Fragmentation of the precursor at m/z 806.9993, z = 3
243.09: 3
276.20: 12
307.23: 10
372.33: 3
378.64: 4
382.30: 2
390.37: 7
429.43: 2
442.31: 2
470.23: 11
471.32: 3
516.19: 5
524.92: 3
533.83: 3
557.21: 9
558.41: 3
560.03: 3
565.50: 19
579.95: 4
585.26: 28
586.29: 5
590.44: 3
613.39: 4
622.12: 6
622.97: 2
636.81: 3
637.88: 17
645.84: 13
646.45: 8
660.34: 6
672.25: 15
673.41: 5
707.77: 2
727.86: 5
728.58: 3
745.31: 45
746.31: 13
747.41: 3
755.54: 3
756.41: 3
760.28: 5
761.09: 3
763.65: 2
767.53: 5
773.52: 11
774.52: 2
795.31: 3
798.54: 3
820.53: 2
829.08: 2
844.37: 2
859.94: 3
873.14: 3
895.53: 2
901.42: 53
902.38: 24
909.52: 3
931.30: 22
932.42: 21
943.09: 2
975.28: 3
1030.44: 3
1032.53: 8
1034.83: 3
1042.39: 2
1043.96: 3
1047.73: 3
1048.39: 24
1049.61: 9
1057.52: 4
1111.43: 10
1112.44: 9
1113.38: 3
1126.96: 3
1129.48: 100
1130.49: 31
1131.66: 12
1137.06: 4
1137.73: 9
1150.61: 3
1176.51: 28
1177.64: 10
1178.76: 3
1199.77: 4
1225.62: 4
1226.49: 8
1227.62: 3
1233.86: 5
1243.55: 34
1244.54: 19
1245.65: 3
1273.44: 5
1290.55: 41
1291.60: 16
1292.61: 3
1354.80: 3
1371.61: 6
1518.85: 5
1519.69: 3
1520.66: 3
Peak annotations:
ion	m/z
y2	307.23
y3	470.23
y3 iso1	471.32
b4	557.21
y8(2+)	565.50
y4	585.26
y4 iso1	586.29
b10(2+)	645.84
b5	672.25
b5 iso1	673.41
y5	745.31
y5 iso1	746.31
b7	901.42
b7 iso1	902.38
y6	931.30
b8-18	1030.44
y7	1032.53
b8	1048.39
y8-18	1111.43
y8	1129.48
y8 iso1	1130.49
b17(2+)	1137.06
b9	1176.51
b9 iso1	1177.64
y9-17	1226.49
y9-17 iso1	1227.62
y9	1243.55
y9 iso1	1244.54
b10	1290.55
b10 iso1	1291.60
y10	1371.61
Best candidate: [+57.0215]-HSFQDTQFQNPTWC[+57.0215]DYC[+57.0215]K (moderate, 80%)
Neutral mass: 2417.976 Da

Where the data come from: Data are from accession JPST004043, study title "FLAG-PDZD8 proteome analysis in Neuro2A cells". Derived from Mus musculus. The study identifies proteins that bind PDZD8 in mouse Neuro2A cells. FLAG-PDZD8 complexes were purified with anti-FLAG antibody from cells stably expressing FLAG-PDZD8 or a control vector, and peptides found in the control were subtracted from those in the FLAG-PDZD8 pull-down. Recorded for this sample: strain: Neuro2A; material: anti-FLAG immunoprecipitate from whole cell extract; extract: anti-FLAG affinity purification, SDS-PAGE. Digestion protease: trypsin. Measured on LTQ Orbitrap. Fragments were measured at unit resolution, so match them within 0.5 m/z.